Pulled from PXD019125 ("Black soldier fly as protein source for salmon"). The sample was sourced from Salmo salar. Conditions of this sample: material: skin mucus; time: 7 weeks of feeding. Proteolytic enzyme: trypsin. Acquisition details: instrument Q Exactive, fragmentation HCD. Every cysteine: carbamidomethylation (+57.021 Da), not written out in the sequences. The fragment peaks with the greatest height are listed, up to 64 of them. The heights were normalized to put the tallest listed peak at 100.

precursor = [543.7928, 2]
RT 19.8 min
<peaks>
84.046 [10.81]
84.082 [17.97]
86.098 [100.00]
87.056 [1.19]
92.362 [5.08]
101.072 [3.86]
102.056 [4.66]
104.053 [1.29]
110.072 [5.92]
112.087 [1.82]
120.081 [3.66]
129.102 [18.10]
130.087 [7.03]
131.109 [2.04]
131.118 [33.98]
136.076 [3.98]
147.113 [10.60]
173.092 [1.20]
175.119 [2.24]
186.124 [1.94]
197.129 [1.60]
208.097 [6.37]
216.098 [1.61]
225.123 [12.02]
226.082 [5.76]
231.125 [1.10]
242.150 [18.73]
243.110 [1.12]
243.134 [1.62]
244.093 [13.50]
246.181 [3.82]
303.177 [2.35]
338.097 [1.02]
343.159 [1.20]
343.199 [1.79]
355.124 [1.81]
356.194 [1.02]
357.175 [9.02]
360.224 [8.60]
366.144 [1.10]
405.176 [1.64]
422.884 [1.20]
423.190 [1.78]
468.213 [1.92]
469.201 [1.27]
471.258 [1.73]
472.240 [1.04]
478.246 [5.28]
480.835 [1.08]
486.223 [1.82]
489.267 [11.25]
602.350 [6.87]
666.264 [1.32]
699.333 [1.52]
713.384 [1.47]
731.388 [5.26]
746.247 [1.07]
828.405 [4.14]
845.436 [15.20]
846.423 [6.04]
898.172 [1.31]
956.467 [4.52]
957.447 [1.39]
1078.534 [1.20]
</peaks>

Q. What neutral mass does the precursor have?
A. That works out to 1085.571 Da: (m/z − 1.00728) × 2.

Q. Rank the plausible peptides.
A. LQNEIENVK
P(correct): 99%

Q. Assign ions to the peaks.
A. {"imm(L/I)": 86.098, "b2": 242.150, "y1-H2O": 129.102, "imm(K-NH3)": 84.082, "y7": 845.436, "int. NE": 244.093, "b2-NH3": 225.123, "y4": 489.267, "imm(E-H2O)": 84.046, "y1": 147.113, "int. NEI": 357.175, "y3": 360.224, "y1-NH3": 130.087, "y5": 602.350, "int. NE-H2O": 226.082, "y8-H2O²⁺": 478.246, "y6": 731.388, "imm(E)": 102.056, "y8-NH3": 956.467, "y7-NH3": 828.405, "imm(Q)": 101.072, "y2": 246.181, "b4-NH3": 468.213, "int. NEIE": 486.223, "y3-NH3": 343.199, "y4-H2O": 471.258, "int. EI": 243.134, "int. NE-CO": 216.098, "y6-H2O": 713.384, "int. ENV": 343.159, "imm(N)": 87.056, "int. QN": 243.110, "y4-NH3": 472.240, "b3": 356.194}

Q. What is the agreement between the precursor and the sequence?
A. The calculated m/z equals 543.7931; accordingly, the error equals -0.6 ppm.

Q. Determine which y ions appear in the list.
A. y1, y2, y3, y4, y5, y6 and y7.